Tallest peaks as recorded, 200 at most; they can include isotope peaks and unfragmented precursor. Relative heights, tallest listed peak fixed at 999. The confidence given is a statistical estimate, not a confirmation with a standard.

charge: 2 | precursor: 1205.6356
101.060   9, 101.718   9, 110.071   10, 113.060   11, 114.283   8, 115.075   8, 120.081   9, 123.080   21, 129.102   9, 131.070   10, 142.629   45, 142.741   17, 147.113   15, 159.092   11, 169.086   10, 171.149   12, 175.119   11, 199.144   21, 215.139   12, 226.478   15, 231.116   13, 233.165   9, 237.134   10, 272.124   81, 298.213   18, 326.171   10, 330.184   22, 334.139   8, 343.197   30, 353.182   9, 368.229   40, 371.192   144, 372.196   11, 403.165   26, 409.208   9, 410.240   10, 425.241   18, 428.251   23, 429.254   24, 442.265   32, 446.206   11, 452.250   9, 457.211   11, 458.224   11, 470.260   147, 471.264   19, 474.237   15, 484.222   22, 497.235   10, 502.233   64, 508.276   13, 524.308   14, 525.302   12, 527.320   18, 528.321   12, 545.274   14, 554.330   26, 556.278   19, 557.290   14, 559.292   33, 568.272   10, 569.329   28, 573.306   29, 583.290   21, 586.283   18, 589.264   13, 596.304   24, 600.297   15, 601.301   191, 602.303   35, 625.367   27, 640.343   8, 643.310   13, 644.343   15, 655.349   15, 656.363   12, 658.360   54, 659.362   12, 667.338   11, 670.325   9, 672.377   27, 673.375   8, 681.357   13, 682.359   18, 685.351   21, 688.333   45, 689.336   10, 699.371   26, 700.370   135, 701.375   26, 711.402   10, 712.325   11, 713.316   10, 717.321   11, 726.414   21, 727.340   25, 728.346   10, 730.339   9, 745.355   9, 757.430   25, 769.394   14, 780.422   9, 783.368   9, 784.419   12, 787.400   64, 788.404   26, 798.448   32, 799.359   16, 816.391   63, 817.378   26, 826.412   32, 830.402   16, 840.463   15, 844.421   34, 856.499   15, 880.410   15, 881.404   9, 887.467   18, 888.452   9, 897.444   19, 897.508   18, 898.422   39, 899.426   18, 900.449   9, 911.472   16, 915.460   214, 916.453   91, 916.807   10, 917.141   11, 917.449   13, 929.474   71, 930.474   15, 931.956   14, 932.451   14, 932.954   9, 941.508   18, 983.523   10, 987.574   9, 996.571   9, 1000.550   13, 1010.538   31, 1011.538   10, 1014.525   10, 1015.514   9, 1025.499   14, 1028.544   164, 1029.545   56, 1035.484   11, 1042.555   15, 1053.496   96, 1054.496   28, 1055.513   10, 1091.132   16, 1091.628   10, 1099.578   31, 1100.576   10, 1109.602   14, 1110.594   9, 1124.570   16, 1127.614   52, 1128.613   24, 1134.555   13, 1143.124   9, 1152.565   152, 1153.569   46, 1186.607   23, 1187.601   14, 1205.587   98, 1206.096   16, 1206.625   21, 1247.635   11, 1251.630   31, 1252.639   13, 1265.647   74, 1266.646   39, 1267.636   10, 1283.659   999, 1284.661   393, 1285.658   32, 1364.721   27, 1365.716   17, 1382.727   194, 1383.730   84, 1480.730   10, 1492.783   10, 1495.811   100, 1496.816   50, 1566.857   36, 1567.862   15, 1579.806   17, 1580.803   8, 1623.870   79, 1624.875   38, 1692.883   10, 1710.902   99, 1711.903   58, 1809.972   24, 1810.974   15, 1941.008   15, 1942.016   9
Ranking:
1. GDVVVMVSGALVPSGTTNTASVHVL	99%
Modified residues: none; Chemical formula: C104H176N28O35S; Calculated mass: 2409.2574 Da; Precursor mass error: -0.3 ppm; Intensity explained: 65%; Bonds covered: 19 of 24; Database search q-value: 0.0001; Neutral mass: 2409.257 Da; Order not shown by the fragments: G1-V3, S21-V22, H23-L25
Marked peaks: 368.229 y3, 554.330 y5, 625.367 y6, 726.414 y7, 840.463 y8, 941.508 y9, 1042.555 y10, 1099.578 y11, 1186.607 y12, 1283.659 y13, 1382.727 y14, 1495.811 y15, 1566.857 y16, 1623.870 y17, 1710.902 y18, 1809.972 y19, 1941.008 y20, 272.124 b3, 371.192 b4, 470.260 b5, 601.301 b6, 700.370 b7, 787.400 b8, 844.421 b9, 915.460 b10, 1028.544 b11, 1127.614 b12, 1265.647 y13-H2O, 1364.721 y14-H2O, 1692.883 y18-H2O, 353.182 b4-H2O, 452.250 b5-H2O, 583.290 b6-H2O, 682.359 b7-H2O, 769.394 b8-H2O, 826.412 b9-H2O, 897.444 b10-H2O, 1010.538 b11-H2O, 1109.602 b12-H2O, 343.197 a4, 442.265 a5, 573.306 a6, 672.377 a7, 887.467 a10, 1000.550 a11, 171.149 internal-VV-CO, 199.144 internal-VV, 231.116 internal-VM, 237.134 internal-VH, 298.213 internal-VVV, 330.184 internal-VVM, 429.254 internal-VVVM, 110.071 imm. H, 372.196 b4 iso1, 471.264 b5 iso1, 602.303 b6 iso1, 673.375 a7 iso1, 701.375 b7 iso1, 788.404 b8 iso1, 1011.538 b11-H2O iso1, 1029.545 b11 iso1, 1100.576 y11 iso1, 1128.613 b12 iso1, 1187.601 y12 iso1, 1266.646 y13-H2O iso1, 1284.661 y13 iso1, 1285.658 y13 iso2, 1365.716 y14-H2O iso1, 1383.730 y14 iso1, 1496.816 y15 iso1, 1567.862 y16 iso1, 1624.875 y17 iso1, 1711.903 y18 iso1, 1810.974 y19 iso1, 1942.016 y20 iso1

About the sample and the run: Digestion was done with trypsin. The spectra come from Orbitrap Exploris 480, and fragmentation was by HCD.